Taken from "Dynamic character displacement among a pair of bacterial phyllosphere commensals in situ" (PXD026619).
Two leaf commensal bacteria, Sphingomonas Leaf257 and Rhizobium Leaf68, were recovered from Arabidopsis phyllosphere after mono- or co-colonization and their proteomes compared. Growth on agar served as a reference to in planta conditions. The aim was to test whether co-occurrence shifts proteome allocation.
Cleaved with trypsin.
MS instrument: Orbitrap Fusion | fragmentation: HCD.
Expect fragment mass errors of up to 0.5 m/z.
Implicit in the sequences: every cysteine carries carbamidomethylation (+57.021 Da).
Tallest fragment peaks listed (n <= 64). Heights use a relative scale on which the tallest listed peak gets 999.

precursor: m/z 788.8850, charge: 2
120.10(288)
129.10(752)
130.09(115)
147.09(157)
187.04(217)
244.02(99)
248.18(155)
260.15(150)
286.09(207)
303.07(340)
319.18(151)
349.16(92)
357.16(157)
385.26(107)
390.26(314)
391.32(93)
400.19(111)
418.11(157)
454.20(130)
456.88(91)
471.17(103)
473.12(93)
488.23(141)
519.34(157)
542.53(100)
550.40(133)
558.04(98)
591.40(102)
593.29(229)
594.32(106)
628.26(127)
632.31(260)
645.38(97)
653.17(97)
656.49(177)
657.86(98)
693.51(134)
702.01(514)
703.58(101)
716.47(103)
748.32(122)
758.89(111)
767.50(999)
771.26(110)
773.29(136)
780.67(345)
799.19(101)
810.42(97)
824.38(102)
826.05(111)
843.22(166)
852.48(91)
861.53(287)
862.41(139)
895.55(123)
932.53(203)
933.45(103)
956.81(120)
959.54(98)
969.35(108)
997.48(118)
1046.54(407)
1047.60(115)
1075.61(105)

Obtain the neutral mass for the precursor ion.
From (m/z − 1.00728) × 2 we get 1575.755 Da.

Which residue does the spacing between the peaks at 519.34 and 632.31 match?
The peaks are 112.97 apart, matching leucine or isoleucine (L/I) with residue mass 113.08.

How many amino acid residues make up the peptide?
14 residues long.

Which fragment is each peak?
y2+ = 248.18; y3+ = 319.18; y4+ = 390.26; y5+ = 519.34; y6+ = 632.31; y8+ = 861.53; y9+ = 932.53; y10+ = 1046.54; y13++ = 702.01; b2+ = 303.07; b3+ = 418.11; b5+ = 645.38; b6+ = 716.47; y1-H2O+ = 129.10; b2-NH3+ = 286.09; b3-H2O+ = 400.19; b5-NH3+ = 628.26; y1+ or a1+ = 147.09; y4+ isotope = 391.32; y8+ isotope = 862.41; y9+ isotope = 933.45; y10+ isotope = 1047.60

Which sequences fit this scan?
[+43.0058]-MKDLNANDIEAATK (very likely, 85%); alternatively none of these (long shot, 15%)

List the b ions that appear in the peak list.
b2, b3, b5 and b6.

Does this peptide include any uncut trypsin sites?
Total missed: 1 (after K2).